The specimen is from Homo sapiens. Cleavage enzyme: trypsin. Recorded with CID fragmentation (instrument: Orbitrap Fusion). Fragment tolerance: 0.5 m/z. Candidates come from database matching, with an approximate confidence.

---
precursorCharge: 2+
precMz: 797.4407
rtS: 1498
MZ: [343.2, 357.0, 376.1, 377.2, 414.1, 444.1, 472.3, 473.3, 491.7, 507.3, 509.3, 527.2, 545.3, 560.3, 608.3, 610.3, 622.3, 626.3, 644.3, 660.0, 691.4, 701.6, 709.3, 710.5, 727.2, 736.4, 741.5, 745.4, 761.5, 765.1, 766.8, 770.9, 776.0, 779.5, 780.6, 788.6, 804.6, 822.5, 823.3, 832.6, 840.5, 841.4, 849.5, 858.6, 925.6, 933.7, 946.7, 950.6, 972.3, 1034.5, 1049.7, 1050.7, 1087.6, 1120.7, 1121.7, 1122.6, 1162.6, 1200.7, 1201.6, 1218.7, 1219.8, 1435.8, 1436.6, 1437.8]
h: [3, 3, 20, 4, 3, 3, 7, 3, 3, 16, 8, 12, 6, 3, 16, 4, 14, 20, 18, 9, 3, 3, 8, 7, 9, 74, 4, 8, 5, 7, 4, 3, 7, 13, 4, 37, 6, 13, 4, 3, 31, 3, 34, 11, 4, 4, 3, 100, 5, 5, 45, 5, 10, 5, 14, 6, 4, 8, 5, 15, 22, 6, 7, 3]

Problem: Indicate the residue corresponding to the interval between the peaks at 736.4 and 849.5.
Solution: The residue matching the gap of 113.1 is leucine or isoleucine (L/I), residue mass 113.1.

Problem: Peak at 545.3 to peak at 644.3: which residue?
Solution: The peaks are 99.0 apart, matching valine (V) with residue mass 99.1.

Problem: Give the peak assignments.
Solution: {"y1": 376.1, "y2": 507.3, "y3": 622.3, "y4": 736.4, "y5": 849.5, "y6": 950.6, "y7": 1049.7, "y8": 1162.6, "y9": 1219.8, "y10^2": 660.0, "b6": 545.3, "b7": 644.3, "b8": 745.4, "b9": 858.6, "b11": 1087.6, "b12": 1218.7, "b6-H2O": 527.2, "b7-H2O": 626.3, "b9-H2O": 840.5, "b12-H2O": 1200.7, "p-H2O^2": 788.6, "y1 M+1": 377.2, "b9-H2O M+1": 841.4, "y7 M+1": 1050.7}

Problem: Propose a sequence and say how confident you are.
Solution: SSTVGLVTLNDMK[TMT6plex] [almost certain]

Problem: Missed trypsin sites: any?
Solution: Zero missed sites.